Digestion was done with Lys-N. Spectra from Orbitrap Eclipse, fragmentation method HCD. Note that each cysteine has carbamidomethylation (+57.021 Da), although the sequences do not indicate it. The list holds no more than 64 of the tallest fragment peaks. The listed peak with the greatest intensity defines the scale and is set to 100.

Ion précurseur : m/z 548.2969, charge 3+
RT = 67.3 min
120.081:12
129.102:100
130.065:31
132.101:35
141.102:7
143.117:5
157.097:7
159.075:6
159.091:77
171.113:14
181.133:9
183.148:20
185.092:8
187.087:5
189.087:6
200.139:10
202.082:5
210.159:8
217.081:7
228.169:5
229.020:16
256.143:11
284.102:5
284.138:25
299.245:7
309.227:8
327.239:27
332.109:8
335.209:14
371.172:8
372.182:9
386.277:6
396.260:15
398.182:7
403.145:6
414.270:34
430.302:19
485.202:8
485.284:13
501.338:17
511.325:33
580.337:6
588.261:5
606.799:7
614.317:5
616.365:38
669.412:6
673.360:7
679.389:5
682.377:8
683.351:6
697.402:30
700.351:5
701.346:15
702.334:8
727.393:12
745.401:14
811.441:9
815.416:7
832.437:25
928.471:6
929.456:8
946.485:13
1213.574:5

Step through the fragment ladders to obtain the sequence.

A neutral mass of 1641.869 Da follows from the precursor at m/z 548.2969 with charge 3+.

y series | from C-terminus | start H2O + H+ (19.018):
y1 132.101: +113.083 = L/I
y(n) 430.302: +298.201 = a gap (residues unknown)
y(n) 501.338: +71.036 = A
y(n) 616.365: +115.027 = D
y(n) 745.401: +129.036 = E
y(n) 832.437: +87.036 = S
y(n) 946.485: +114.048 = N
Subtract the last y ion from the whole peptide (MH+): 696.39 = a gap (residues unknown)

b-ion series, N-terminus onward, starting at 1.007 (a proton):
b2 228.169: +227.162 = tentatively K + V, order unknown
b3 327.239: +99.070 = V
b4 414.270: +87.031 = S
b5 511.325: +97.055 = P
b6 697.402: +186.077 = W
b7 811.441: +114.039 = N
b(n) 1213.574: +402.133 = a gap (residues unknown)

These singly charged ions give only part of the sequence: [227.162]VSPWNSEDA[298.201]L. L stands for leucine or isoleucine, which have the same mass.

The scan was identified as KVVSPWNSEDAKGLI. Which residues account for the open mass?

KV weighs 227.163, for the gap of 227.162.
KGL weighs 298.200, for the gap of 298.201.
The whole peptide comes to 1641.873 Da, against 1641.869 measured.

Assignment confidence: 99%
Marked peaks: imm W = 159.09, y6 = 616.37, y1 = 132.10, b4 = 414.27, b5 = 511.33, b6 = 697.40, b3 = 327.24, internal-PW = 284.14, y8 = 832.44, y4 = 430.30, y5 = 501.34, b4-H2O = 396.26, internal-GL = 171.11, y7 = 745.40, y9 = 946.49, y7-H2O = 727.39, internal-PW-CO = 256.14, internal-AK = 200.14, b7 = 811.44, internal-SPW = 371.17, b3-H2O = 309.23, internal-SP = 185.09, internal-SED = 332.11, y9-NH3 = 929.46, b2-H2O = 210.16, internal-SP-CO = 157.10, internal-PWN = 398.18, internal-SE = 217.08, a3 = 299.25, y11-NH3 2+ = 606.80, y8-NH3 = 815.42, internal-SE-CO = 189.09, a4 = 386.28, internal-SEDA = 403.15, y9-H2O = 928.47, b2 = 228.17, b11 = 1213.57, internal-GL-CO = 143.12, internal-NS = 202.08, b6-H2O = 679.39